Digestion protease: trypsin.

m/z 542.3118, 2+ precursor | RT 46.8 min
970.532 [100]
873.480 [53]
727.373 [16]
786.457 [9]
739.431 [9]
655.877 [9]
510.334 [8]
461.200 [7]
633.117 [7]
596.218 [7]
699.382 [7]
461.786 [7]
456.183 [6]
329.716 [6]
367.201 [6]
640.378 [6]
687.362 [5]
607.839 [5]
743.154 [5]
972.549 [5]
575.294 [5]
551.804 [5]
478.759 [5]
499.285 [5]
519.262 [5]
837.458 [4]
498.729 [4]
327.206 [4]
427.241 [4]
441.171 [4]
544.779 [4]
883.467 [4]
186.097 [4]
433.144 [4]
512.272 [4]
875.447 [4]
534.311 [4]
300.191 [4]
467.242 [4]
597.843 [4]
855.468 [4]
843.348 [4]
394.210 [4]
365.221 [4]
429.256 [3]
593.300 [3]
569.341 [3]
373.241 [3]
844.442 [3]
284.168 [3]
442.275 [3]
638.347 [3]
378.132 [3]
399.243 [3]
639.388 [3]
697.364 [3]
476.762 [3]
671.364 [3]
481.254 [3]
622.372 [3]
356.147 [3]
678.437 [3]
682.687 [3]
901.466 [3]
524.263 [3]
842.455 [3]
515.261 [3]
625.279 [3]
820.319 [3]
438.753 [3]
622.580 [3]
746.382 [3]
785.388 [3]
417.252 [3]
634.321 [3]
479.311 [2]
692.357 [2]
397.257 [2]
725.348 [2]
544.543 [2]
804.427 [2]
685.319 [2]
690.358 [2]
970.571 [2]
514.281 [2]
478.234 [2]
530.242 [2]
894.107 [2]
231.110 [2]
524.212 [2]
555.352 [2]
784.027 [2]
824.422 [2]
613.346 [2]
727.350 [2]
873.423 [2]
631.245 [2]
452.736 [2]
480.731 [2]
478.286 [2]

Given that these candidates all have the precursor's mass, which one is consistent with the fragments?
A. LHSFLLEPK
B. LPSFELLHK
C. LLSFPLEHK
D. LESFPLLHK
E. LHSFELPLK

Selected: B, LPSFELLHK. How many b and y ions match? 2 for A, 8 for B, 2 for C, 5 for D and 4 for E.

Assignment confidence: near certain
Assigned peaks:
284.17 y2
397.26 y3
510.33 y4
639.39 y5
786.46 y6
873.48 y7
970.53 y8
687.36 b6
855.47 y7-H2O
476.76 y8-H2O 2+
427.24 b4-H2O
461.20 internal PSFE